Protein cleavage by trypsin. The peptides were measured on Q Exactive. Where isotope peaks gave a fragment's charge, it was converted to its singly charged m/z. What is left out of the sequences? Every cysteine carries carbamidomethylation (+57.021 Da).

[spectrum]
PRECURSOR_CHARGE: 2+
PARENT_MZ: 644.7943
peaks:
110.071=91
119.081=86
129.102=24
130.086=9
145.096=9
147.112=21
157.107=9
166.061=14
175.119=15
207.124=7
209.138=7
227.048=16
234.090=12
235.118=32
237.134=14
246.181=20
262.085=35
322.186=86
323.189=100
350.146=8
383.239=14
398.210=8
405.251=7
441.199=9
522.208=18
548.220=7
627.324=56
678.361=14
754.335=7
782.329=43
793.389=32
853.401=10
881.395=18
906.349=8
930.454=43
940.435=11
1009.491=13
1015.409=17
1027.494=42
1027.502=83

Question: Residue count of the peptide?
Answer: The peptide has 11 residues.

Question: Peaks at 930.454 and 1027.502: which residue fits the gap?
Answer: That is a gap of 97.048, so it matches proline (P) (residue mass 97.053).

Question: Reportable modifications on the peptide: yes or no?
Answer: None to report.

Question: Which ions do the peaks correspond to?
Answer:
110.071: imm H
129.102: y1-H2O+
130.086: y1-NH3+
147.112: y1+
234.090: a2+
246.181: y2+
262.085: b2+
350.146: internal PHD
383.239: y3+
522.208: b9++
678.361: y6+
793.389: y7+
906.349: b8+
930.454: y8+
1009.491: y9-H2O+
1027.502: y9+

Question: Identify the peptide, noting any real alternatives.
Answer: {"TCPHDASHHVK": 0.99}

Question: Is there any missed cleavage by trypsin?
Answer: No missed sites.